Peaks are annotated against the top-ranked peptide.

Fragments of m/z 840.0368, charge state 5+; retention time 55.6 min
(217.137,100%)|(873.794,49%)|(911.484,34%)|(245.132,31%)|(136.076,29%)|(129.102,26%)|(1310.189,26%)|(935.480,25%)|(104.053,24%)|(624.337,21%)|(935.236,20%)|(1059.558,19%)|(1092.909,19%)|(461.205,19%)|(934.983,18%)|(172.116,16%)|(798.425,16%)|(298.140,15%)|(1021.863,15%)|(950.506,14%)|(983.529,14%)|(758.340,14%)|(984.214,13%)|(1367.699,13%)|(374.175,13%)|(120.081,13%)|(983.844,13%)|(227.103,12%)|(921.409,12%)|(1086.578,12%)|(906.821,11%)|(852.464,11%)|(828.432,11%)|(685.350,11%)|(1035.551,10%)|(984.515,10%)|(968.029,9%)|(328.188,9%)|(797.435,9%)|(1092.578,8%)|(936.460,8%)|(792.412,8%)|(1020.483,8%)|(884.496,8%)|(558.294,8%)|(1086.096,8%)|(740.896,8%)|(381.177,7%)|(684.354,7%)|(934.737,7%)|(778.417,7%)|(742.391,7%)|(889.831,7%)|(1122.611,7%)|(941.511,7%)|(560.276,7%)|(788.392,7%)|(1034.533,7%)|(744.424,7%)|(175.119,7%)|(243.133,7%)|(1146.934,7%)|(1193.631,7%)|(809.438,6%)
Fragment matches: 104.053 = immonium M, 136.076 = immonium Y, 175.119 = y1, 217.137 = a2, 227.103 = internal-PE, 243.133 = internal-IE, 245.132 = b2, 298.140 = internal-PEA, 328.188 = internal-VLD, 374.175 = b3, 461.205 = b4, 560.276 = internal-PEAYV, 684.354 = y12^2+, 740.896 = y13^2+, 744.424 = y6, 758.340 = b7, 792.412 = b21^3+, 797.435 = y14^2+, 873.794 = y23^3+, 906.821 = y24^3+, 911.484 = y16^2+, 921.409 = b8, 950.506 = y25^3+, 968.029 = y17^2+, 983.529 = y26^3+, 1020.483 = b9, 1021.863 = y27^3+, 1059.558 = y28^3+, 1086.096 = y19^2+, 1092.578 = y29^3+, 1092.909 = y29^3+ isotope, 1122.611 = y9, 1146.934 = y30^3+, 1310.189 = y23^2+, 1367.699 = y12
Call: MIESPEAYVLDVMVPHDVHVLPMILGGMSYKDVILER, probability 0.99
Elemental formula: C189H303N45O54S4
Monoisotopic mass: 4195.1230 Da
Mass error: +5.9 ppm
Share of listed intensity explained: 64%
From protein: Acetolactate synthase (Amuc_1650, B2UM25)
Residues: 560-596
Order taken from the database: M1-I2, P5-A7, P15-V18, H19-V20, P22-M23, G26-M28, S29-K31, D32-E36

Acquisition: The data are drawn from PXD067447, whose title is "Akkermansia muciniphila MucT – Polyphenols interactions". The sample under study is from Akkermansia muciniphila ATCC BAA-835. The sample: strain: MucT (ATCC BAA-835); material: cells; medium: basal medium; treatment: vehicle control; time: 21 h. The protease used was trypsin. Precursors were fragmented using HCD; instrument: Orbitrap Exploris 480.